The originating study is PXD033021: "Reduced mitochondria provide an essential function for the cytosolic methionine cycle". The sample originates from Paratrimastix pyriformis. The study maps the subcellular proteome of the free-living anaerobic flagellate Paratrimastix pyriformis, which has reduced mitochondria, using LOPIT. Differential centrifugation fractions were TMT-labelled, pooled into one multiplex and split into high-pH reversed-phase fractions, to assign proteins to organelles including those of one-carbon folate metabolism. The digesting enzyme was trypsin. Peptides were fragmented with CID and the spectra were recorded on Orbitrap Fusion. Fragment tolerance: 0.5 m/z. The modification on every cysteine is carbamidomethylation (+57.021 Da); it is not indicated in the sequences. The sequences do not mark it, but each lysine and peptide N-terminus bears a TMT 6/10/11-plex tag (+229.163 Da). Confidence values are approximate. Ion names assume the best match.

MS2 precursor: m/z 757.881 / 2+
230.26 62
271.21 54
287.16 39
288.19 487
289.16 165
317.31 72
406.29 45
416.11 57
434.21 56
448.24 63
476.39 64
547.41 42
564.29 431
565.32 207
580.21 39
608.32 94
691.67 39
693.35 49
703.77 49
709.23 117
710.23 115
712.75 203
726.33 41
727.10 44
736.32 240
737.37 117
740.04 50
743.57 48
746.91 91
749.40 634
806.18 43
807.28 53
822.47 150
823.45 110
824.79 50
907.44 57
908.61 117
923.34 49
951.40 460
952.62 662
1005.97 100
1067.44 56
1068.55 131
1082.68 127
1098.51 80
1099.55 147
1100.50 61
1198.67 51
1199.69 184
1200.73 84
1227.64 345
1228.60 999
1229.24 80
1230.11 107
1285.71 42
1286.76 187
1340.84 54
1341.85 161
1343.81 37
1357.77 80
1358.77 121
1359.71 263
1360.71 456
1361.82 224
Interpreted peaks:
y2 +IR 288.19
y4 +FE 564.29
y5 +E 693.35
y7 +TL 907.44
y8 +C 1067.44
y9 +M 1198.67
b1 +S 317.31
b2 +M 448.24
b3 +C 608.32
b4 +T 709.23
b5 +L 822.47
b6 +E 951.40
b7 +F 1098.51
b8 +E 1227.64
y2-NH3 271.21
y4-NH3 547.41
a3 580.21
a6 923.34
y4 iso1 565.32
Proposed peptide: SMCTLEFEIR - firm
Mods: only the fixed ones | Monoisotopic mass: 1513.7472 Da | Matched intensity: 30% | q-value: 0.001 | Protein match: glutamine--tRNA ligase (PAPYR_2615, A0ABQ8URK0) | Residues the ladder does not order: I9-R10